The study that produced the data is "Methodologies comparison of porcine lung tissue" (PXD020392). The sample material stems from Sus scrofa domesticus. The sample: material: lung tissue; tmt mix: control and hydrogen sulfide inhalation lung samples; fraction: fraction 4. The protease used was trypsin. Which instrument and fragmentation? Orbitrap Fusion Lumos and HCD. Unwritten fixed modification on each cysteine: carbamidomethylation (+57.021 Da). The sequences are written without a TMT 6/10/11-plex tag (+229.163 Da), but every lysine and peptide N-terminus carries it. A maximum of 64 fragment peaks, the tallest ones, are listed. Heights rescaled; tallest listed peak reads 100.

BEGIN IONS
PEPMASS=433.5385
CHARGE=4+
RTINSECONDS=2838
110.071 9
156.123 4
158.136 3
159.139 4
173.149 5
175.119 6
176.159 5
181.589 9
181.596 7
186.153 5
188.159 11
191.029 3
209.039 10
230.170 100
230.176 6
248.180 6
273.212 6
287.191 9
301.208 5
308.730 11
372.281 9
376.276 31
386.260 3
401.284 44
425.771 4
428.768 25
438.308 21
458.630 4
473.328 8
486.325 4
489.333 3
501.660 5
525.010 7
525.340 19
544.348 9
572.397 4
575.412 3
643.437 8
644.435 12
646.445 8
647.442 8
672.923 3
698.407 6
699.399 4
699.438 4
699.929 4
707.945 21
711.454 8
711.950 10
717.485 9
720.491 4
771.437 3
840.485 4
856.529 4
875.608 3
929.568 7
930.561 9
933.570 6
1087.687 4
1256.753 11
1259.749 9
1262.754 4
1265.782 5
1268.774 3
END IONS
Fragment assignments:
cleaved tag	230.170
b1	287.191
y1	376.276
b4(2+)	428.768
y4(2+)	438.308
y6(2+)	544.348
b4	856.529
y4	875.608
y6	1087.687
Peptide: GKPDAAKK (prob. 95%)
Modified residues: only the fixed ones
Share of listed intensity explained: 34%
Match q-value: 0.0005
Measured neutral mass: 1730.125 Da